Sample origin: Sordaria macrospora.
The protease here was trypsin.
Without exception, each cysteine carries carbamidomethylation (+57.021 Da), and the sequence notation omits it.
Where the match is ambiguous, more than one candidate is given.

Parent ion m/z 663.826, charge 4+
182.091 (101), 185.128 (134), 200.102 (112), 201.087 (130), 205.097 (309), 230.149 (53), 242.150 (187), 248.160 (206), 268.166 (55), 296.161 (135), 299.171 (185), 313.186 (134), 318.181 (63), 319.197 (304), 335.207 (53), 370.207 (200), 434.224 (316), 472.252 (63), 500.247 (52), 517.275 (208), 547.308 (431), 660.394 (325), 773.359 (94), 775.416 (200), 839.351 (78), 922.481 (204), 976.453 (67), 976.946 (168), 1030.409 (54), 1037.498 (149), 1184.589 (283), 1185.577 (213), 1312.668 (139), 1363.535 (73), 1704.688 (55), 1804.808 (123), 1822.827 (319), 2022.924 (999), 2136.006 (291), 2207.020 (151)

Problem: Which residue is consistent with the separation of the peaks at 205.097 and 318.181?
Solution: The spacing of 113.084 matches leucine or isoleucine (L/I), whose residue mass is 113.084.

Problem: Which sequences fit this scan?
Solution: FGIQAIAEEDEHKFDFDILDATK, probability 0.99

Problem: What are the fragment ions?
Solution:
- y2 +TK, 248.160
- y3 +A, 319.197
- y4 +D, 434.224
- y5 +L, 547.308
- y6 +I, 660.394
- y7 +D, 775.416
- y8 +F, 922.481
- y9 +D, 1037.498
- y10 +F, 1184.589
- y11 +K, 1312.668
- y15, 1822.827
- y16^2+ +E, 976.453
- y17 +A, 2022.924
- y18 +I, 2136.006
- y19 +A, 2207.020
- b2 +FG, 205.097
- b3 +I, 318.181
- b5 +QA, 517.275
- y2-18, 230.149
- b5-17, 500.247
- AI internal, 185.128
- QA internal, 200.102
- AE internal, 201.087
- IQ internal, 242.150
- GIQ internal, 299.171
- IQA internal, 313.186
- GIQA internal, 370.207

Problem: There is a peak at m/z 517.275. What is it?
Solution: m/z: 517.275 | Ion: b5 | Description: the first 5 residues (FGIQA), charge 1+